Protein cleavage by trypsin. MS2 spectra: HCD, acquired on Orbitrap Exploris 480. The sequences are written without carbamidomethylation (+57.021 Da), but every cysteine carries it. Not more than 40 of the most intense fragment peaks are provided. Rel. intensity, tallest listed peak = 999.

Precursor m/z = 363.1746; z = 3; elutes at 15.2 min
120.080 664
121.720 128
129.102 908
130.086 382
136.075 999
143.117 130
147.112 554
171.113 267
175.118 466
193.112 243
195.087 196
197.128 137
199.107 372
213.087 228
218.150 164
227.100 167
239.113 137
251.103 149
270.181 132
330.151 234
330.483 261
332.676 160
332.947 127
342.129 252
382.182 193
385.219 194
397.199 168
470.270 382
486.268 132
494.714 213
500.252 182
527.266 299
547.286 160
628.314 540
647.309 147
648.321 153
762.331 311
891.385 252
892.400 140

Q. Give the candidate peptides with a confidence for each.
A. VPEDFDTHK
Confidence: firm

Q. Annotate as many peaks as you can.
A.
120.080  imm(F)
129.102  y1-H2O
130.086  y1-NH3
147.112  y1
193.112  y3++
197.128  b2
330.151  y8+++
330.483  y8+++ 13C
342.129  int(PED)
385.219  y3
494.714  y8++
500.252  y4
647.309  y5
762.331  y6
891.385  y7